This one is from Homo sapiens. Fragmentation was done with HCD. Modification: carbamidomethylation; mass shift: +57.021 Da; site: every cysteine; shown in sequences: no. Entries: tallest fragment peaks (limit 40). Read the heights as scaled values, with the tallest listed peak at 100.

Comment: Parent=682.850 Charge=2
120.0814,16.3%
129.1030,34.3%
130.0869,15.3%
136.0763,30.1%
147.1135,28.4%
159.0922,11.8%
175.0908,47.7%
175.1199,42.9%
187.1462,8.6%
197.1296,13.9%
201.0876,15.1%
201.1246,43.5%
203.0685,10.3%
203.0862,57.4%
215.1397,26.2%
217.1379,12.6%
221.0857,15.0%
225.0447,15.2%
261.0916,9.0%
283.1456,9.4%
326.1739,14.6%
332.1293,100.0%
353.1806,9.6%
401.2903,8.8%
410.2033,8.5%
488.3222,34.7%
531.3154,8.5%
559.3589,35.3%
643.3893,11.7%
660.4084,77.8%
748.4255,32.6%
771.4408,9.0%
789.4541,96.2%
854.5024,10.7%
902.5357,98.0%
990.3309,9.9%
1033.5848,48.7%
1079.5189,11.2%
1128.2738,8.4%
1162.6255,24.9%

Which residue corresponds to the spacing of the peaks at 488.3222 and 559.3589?
The step is 71.0367; alanine (A) has residue mass 71.0371 and matches it.

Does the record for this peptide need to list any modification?
Modifications to report: none.

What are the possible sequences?
MAEMLETASILR, 0.99

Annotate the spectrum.
mz,ion
175.1199,y(1)+
401.2903,y(3)+
488.3222,y(4)+
559.3589,y(5)+
660.4084,y(6)+
789.4541,y(7)+
902.5357,y(8)+
1033.5848,y(9)+
1162.6255,y(10)+
203.0862,b(2)+
332.1293,b(3)+
771.4408,y(7)-H2O+
175.0908,a(2)+
201.0876,int. AE
201.1246,int. SI
261.0916,int. EM

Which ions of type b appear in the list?
b2 and b3.

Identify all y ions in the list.
y1, y3, y4, y5, y6, y7, y8, y9 and y10.

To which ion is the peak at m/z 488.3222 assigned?
m/z 488.3222 is due to y(4)+, that is, the last 4 residues (SILR), charge 1+.

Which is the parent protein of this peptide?
DNA mismatch repair protein Msh2 (MSH2, P43246), residues 726 to 737.